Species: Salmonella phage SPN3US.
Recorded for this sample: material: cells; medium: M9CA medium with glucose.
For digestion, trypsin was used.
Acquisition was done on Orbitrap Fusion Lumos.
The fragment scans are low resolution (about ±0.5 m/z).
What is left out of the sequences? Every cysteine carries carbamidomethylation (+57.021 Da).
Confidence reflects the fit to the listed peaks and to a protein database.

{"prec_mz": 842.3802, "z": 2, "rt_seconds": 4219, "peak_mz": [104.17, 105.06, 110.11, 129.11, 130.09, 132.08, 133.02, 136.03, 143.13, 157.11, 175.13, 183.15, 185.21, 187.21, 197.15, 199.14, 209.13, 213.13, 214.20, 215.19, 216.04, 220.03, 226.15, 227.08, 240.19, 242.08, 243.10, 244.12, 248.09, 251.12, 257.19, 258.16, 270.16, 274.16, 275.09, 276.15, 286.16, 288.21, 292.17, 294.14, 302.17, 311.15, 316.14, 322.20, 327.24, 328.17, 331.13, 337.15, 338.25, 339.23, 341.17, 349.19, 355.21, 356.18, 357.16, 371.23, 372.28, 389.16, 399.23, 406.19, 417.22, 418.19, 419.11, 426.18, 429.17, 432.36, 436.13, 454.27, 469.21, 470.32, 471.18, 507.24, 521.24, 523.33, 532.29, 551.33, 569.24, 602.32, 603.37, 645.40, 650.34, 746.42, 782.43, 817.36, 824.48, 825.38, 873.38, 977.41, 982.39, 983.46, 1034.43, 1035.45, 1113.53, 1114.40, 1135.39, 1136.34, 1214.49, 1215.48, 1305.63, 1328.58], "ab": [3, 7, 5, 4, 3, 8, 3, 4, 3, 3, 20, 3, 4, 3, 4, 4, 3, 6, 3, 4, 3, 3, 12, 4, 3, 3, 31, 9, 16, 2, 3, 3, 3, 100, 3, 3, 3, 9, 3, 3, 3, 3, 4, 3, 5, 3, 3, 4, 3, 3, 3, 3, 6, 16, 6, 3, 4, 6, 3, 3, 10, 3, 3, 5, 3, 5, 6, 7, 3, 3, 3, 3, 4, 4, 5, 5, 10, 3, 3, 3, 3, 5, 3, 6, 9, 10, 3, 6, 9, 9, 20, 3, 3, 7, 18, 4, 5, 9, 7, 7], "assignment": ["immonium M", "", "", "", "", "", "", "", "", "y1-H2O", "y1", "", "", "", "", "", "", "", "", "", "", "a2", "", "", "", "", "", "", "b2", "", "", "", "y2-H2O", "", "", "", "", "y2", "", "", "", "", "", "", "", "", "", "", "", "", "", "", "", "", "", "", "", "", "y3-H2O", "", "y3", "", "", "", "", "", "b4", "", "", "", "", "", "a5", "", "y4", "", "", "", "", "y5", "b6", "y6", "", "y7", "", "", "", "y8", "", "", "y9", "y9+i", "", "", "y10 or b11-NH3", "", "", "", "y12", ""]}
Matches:
1) SCMGLTGCATIDELR [high]
Modified residues: only the fixed ones
Theoretical neutral mass: 1682.7426 Da
Intensity explained: 25%
Stretches of unproven order: S1-C2, L5-T6